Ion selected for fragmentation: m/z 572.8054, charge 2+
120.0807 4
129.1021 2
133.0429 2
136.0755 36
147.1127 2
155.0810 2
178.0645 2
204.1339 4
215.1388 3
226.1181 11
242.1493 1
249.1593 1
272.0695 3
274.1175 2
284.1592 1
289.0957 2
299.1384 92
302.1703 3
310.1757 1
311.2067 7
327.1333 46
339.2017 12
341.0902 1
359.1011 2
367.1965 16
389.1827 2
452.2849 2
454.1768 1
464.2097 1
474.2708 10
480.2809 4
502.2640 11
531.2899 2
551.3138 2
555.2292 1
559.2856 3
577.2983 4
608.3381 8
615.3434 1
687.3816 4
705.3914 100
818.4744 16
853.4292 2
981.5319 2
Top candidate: YYIPGALYGK
Estimated confidence: confident, 99%
Precursor error: -0.2 ppm; Share of listed intensity explained: 85%; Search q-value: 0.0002; Neutral mass: 1143.596 Da; Order taken from the database: none
Marked peaks: 129.1021 y1-H2O; 136.0755 Imm-Y; 147.1127 y1; 155.0810 PG internal; 204.1339 y2; 226.1181 PGA internal; 242.1493 GAL internal; 299.1384 a2; 327.1333 b2; 339.2017 IPGA internal; 367.1965 y3; 480.2809 y4; 502.2640 PGALY internal; 551.3138 y5; 559.2856 PGALYG internal; 608.3381 y6; 705.3914 y7; 818.4744 y8; 981.5319 y9

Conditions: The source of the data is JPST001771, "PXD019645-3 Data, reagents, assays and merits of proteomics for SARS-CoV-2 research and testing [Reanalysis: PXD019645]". Experimental condition: material: cells. Cleaved with trypsin. The experiment used Orbitrap Fusion Lumos as its mass spectrometer.